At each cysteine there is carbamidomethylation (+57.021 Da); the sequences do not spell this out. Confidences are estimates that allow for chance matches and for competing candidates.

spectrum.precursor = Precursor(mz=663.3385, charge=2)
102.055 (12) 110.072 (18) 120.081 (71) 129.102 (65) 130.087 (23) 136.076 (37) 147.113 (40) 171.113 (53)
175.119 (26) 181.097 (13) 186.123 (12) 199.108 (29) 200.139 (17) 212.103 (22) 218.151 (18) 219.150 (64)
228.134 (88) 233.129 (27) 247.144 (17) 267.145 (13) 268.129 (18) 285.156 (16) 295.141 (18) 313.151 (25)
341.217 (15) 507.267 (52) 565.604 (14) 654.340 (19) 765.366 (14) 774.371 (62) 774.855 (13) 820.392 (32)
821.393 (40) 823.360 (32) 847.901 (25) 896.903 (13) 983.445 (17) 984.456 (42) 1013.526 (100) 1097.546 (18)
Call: GGPTPEDVQQVAK (0.90)
Mods: none
Calculated monoisotopic mass: 1324.6623 Da
Intensity explained: 36%
Cleavages seen: 4 of 12
From protein: Uncharacterized protein (Esi_0059_0110, D8LQ95)
Residues: 219-231
Residues whose order the peaks leave open: G1-P3, P5-V11
Matched peaks:
mz,ion
147.113,y1
218.151,y2
1013.526,y9
507.267,y9^2
212.103,b3
313.151,b4
129.102,y1-18
130.087,y1-17
200.139,y2-18
1097.546,y10-17
295.141,b4-18
285.156,a4
654.340,parent-18^2
102.055,immonium E

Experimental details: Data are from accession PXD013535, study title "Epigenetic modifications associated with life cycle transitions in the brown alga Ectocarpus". Sample origin: Ectocarpus siliculosus. Recorded for this sample: strain: Ec32; material: histones from isolated nuclei; extract: acid-extracted histones, SDS-PAGE gel band, protease digest. Cleaved with trypsin. Acquired on Q Exactive HF-X with HCD.